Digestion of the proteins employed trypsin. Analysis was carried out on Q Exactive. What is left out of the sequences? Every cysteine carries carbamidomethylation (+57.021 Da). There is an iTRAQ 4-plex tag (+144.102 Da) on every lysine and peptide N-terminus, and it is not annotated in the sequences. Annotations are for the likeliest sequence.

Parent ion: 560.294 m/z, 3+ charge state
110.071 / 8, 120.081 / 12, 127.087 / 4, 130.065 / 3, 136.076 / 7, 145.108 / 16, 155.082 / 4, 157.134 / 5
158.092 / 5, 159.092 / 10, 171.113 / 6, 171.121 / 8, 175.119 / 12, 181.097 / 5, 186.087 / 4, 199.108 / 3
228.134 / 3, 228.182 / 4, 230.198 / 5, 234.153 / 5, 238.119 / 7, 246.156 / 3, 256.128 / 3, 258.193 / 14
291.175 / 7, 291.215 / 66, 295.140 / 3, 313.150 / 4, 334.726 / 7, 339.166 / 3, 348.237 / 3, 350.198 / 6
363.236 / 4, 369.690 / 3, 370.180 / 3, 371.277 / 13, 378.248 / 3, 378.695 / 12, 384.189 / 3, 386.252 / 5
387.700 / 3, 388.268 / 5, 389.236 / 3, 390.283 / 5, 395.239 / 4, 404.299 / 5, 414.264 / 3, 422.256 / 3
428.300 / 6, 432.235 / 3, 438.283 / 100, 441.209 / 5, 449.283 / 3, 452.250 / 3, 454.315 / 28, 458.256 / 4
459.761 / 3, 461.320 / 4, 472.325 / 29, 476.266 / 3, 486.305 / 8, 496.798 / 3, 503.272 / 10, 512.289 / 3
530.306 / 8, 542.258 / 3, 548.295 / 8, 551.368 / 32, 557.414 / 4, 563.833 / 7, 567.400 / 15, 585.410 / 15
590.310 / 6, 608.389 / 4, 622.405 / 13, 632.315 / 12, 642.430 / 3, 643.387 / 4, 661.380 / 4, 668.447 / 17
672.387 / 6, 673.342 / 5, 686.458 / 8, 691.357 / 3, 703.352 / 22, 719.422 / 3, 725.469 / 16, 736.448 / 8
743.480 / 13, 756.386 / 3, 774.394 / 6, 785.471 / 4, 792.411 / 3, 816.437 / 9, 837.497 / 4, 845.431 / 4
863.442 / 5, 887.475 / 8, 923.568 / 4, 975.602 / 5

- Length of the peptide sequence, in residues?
  14 amino acid residues.

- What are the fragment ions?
  y1 (175.119), y2 (246.156), y3 (432.235), y4 (503.272), y5 (632.315), y6 (703.352), y7 (816.437), y8 (887.475), b2 (389.236), b3 (476.266), b4 (590.310), b5 (691.357), b6 (792.411), b7 (863.442), y1-NH3 (158.092), b3-H2O (458.256), b5-H2O (673.342), b6-H2O (774.394), b7-H2O (845.431), immonium W (159.092), cleaved tag (145.108)

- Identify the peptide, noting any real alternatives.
  MLSNTTAIAEAWAR
How sure: 0.98

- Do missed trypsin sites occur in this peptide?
  There are none.